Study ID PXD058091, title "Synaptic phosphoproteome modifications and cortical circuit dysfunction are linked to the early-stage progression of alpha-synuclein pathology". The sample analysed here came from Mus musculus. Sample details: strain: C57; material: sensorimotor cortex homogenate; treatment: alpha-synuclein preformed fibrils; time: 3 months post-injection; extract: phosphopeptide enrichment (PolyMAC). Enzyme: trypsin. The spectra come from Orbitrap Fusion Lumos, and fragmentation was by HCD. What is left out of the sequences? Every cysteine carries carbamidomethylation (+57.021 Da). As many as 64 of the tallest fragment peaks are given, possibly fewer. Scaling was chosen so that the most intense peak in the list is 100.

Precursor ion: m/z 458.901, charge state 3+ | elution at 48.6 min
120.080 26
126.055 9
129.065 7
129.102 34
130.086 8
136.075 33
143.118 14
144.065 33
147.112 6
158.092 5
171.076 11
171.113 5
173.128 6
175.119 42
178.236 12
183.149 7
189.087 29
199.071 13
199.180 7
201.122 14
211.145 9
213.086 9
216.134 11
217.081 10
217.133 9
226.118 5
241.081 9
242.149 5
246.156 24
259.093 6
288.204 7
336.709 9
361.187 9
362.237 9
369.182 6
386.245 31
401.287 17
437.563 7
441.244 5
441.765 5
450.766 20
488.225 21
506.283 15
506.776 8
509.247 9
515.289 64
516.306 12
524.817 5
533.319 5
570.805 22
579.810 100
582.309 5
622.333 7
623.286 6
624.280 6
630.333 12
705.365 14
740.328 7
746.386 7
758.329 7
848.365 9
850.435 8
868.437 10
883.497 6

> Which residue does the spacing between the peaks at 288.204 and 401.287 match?
A gap of 113.083 fits leucine or isoleucine (L/I), residue mass 113.084.

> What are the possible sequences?
DTEEEVRDIIR, 0.99

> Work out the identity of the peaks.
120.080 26 ?
126.055 9 ?
129.065 7 ?
129.102 34 ?
130.086 8 ?
136.075 33 ?
143.118 14 ?
144.065 33 ?
147.112 6 ?
158.092 5 y1-NH3+
171.076 11 ?
171.113 5 ?
173.128 6 ?
175.119 42 y1+
178.236 12 ?
183.149 7 ?
189.087 29 a2+
199.071 13 b2-H2O+
199.180 7 ?
201.122 14 ?
211.145 9 ?
213.086 9 ?
216.134 11 ?
217.081 10 b2+
217.133 9 ?
226.118 5 ?
241.081 9 int(EE-H2O)
242.149 5 ?
246.156 24 ?
259.093 6 int(EE)
288.204 7 y2+
336.709 9 y5++
361.187 9 ?
362.237 9 ?
369.182 6 ?
386.245 31 y6++
401.287 17 y3+
437.563 7 ?
441.244 5 ?
441.765 5 y7-H2O++
450.766 20 y7++
488.225 21 ?
506.283 15 y8-H2O++
506.776 8 y8-NH3++
509.247 9 ?
515.289 64 y8++
516.306 12 ?
524.817 5 ?
533.319 5 ?
570.805 22 y9-H2O++
579.810 100 y9++
582.309 5 ?
622.333 7 ?
623.286 6 ?
624.280 6 ?
630.333 12 y10++
705.365 14 ?
740.328 7 ?
746.386 7 ?
758.329 7 ?
848.365 9 ?
850.435 8 ?
868.437 10 ?
883.497 6 y7-NH3+

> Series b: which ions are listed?
b2.